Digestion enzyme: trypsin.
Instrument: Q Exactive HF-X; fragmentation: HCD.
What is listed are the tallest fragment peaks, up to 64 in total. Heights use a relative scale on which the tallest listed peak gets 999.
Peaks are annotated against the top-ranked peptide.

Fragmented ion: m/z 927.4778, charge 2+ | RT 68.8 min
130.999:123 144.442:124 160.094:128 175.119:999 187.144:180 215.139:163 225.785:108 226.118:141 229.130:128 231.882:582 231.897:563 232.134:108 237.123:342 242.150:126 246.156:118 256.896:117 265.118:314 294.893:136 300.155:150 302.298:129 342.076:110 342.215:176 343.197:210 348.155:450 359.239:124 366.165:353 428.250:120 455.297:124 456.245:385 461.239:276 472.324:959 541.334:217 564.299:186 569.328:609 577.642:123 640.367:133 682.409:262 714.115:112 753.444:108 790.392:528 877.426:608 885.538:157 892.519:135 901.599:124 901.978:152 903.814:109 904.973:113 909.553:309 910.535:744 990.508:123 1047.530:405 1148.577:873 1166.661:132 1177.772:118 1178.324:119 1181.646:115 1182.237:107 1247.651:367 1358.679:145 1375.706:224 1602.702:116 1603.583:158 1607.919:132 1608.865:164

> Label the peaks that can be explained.
y5 564.30; y7 790.39; y8 877.43; y9 990.51; y10 1047.53; y11 1148.58; y12 1247.65; y13 1375.71; b2 265.12; b3 366.17; y13-17 1358.68; b3-18 348.16; b4-18 461.24; a2 237.12; internal-TIQ 343.20

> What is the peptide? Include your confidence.
TYTIQVTGISPESTQTK
Estimated probability: 99%

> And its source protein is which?
RNA recognition motif domain (A0A0F7SIF5), residues 4 to 20.

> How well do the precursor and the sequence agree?
We calculate m/z 927.4782, so the error is -0.4 ppm.

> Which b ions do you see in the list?
b2 and b3.

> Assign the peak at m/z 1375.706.
m/z 1375.706, ion y13, the last 13 residues (QVTGISPESTQTK), charge 1+.